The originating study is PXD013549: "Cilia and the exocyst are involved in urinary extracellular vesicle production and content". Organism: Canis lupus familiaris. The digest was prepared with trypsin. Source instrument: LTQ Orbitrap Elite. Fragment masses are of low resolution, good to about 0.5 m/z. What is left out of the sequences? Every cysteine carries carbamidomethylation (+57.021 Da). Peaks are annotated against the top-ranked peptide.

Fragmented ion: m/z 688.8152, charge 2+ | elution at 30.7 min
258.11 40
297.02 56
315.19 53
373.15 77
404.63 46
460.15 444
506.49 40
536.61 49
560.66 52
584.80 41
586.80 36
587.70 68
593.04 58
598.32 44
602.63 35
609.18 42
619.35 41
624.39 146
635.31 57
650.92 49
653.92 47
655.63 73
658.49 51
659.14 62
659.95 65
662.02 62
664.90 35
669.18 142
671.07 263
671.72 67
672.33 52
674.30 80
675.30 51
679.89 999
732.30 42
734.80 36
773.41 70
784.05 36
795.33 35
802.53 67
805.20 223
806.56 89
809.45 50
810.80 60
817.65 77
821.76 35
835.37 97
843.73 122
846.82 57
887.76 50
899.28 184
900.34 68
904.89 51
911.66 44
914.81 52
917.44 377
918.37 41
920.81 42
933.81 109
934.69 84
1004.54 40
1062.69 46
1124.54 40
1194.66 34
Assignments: 373.15 (y3 +PEK); 460.15 (y4 +S); 805.20 (y7 +TED); 624.39 (y11++); 315.19 (b3 +EGQ); 802.53 (b7); 917.44 (b8 +D); 1004.54 (b9 +S); 258.11 (y2-H2O); 297.02 (b3-H2O); 899.28 (b8-H2O); 679.89 (prec-H2O++); 918.37 (b8 isotope)
Interpretation: EGQEKTEDSPEK [99%]
Precursor error: +4.0 ppm | Backbone bonds with an ion: 6 of 11 | Precursor neutral mass: 1375.616 Da | Termini: one end was not made by the enzyme